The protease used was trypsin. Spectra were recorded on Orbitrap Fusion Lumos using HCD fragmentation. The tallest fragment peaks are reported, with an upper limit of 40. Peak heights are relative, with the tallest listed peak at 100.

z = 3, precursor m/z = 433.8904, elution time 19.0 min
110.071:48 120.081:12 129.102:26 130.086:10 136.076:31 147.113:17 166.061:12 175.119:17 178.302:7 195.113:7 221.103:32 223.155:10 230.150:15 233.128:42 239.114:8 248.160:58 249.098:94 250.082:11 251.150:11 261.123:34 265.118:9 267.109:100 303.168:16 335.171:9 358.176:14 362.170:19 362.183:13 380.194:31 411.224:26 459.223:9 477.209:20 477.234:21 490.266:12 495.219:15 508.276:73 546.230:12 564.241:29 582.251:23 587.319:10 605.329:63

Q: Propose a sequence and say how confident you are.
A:
1. EHIDSLPPYTK (prob. 0.99)

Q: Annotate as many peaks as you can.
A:
imm(H): 110.071
y1-H2O: 129.102
y1-NH3: 130.086
imm(Y): 136.076
y1: 147.113
internal PP: 195.113
internal HI-CO: 223.155
y2-H2O: 230.150
internal PY-CO: 233.128
a2: 239.114
y2: 248.160
b2-H2O: 249.098
internal HI: 251.150
internal PY: 261.123
internal YT: 265.118
b2: 267.109
y5(2+): 303.168
internal PPY: 358.176
internal PYT: 362.170
b3-H2O: 362.183
b3: 380.194
y3: 411.224
internal PPYT: 459.223
b4-H2O: 477.209
y4-H2O: 490.266
b4: 495.219
y4: 508.276
b5-H2O: 564.241
b5: 582.251
y5-H2O: 587.319
y5: 605.329

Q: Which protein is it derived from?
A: Cryptocyanin (O3P69_003805, A0AAW0UDB6), residues 418 to 428; it is shared, with other genes numbering 7.

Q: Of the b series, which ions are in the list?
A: b2, b3, b4 and b5.

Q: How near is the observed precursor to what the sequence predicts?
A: Calculated m/z: 433.8908; error: -1.0 ppm.

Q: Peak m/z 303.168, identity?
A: The peak at m/z 303.168 is the ion y5(2+), which here means the last 5 residues (PPYTK), charge 2+.